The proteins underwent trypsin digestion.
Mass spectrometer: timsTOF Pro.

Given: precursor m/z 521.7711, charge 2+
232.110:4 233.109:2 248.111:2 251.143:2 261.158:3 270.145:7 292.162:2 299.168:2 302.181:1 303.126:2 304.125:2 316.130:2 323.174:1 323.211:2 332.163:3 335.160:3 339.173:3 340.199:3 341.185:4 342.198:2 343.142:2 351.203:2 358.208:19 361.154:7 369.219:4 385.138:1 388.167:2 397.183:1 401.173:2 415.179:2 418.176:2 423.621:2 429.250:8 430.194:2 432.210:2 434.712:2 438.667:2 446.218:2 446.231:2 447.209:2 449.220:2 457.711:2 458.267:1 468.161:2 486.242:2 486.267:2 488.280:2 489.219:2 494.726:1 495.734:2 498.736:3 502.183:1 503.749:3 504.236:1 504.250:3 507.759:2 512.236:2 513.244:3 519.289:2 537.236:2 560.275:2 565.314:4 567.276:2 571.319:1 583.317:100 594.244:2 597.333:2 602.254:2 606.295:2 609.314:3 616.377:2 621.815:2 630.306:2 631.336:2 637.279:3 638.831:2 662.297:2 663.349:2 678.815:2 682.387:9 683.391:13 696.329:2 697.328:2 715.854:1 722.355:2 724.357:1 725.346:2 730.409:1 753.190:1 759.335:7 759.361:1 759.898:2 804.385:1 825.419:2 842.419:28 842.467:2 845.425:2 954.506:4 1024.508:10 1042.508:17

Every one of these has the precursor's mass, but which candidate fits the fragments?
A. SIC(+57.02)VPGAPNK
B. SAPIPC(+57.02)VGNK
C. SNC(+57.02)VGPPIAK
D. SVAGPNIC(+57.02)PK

Candidate A, SIC(+57.02)VPGAPNK. The b and y ions that match come to 9 for A, 2 for B, 0 for C and 0 for D.

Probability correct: 0.99
Ion assignments:
y2: 261.16
y6(2+): 292.16
PGAP internal: 323.17
y3-H2O: 340.20
y3-NH3: 341.19
b3-H2O: 343.14
y3: 358.21
b3: 361.15
y4: 429.25
y5: 486.27
y6: 583.32
y7: 682.39
y8: 842.42